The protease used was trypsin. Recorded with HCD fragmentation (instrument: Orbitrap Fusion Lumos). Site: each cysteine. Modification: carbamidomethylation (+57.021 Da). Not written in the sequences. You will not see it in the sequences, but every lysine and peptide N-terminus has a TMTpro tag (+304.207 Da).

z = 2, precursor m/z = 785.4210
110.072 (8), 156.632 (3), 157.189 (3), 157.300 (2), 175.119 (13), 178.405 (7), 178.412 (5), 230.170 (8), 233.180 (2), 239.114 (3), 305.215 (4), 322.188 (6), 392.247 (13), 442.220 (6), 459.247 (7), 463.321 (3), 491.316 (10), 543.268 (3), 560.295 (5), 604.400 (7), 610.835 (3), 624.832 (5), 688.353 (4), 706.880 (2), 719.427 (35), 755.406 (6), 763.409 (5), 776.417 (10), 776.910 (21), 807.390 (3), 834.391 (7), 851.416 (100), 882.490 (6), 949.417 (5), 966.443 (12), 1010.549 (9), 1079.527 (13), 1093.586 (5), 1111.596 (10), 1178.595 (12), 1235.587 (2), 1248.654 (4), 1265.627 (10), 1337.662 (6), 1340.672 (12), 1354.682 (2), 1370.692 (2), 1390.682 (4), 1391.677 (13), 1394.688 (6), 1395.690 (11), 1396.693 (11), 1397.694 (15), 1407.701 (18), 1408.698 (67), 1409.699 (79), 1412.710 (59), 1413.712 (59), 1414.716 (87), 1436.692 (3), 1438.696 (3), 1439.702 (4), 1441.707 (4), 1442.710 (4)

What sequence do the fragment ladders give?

Precursor (2+) at m/z 785.4210: neutral mass 1568.827 Da.

y series read C-terminus first; origin at water plus a proton (19.018):
y1 175.119: +156.101 = R
y2 322.188: +147.069 = F
y3 459.247: +137.059 = H
y4 560.295: +101.048 = T
y5 688.353: +128.058 = Q
y6 851.416: +163.063 = Y
y7 966.443: +115.027 = D
y8 1079.527: +113.084 = L/I
y9 1178.595: +99.068 = V
Remainder from the last y ion to MH+: 391.24 = S with the terminal +304.21

b series from the N-terminal end, starting value H+ (1.007):
b1 392.247: +391.240 = S with the terminal +304.21
b2 491.316: +99.069 = V
b3 604.400: +113.084 = L/I
b4 719.427: +115.027 = D
b5 882.490: +163.063 = Y
b6 1010.549: +128.059 = Q
b7 1111.596: +101.047 = T
b8 1248.654: +137.058 = H
Taking water and the last b ion from MH+ leaves 303.17 = a gap that could be F + R

Spectrum assigned to SVIDYQTHFR (calc. 1568.827 Da). The steps do not tell L from I, so the letters chosen there are not shown by the ladders.

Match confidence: 0.99
Assignments: y6 = 851.416, b4 = 719.427, precursor-NH3^2+ = 776.910, b1 = 392.247, y1 = 175.119, y8 = 1079.527, y9 = 1178.595, y7 = 966.443, b2 = 491.316, b7 = 1111.596, precursor-H2O^2+ = 776.417, b6 = 1010.549, imm H = 110.072, b3 = 604.400, y6-NH3 = 834.391, y3 = 459.247, y3-NH3 = 442.220, b5 = 882.490, y2 = 322.188, b7-H2O = 1093.586, y4 = 560.295, y7-NH3 = 949.417, b8^2+ = 624.832, b8 = 1248.654, intact tag = 305.215, y5 = 688.353, y4-NH3 = 543.268, a2 = 463.321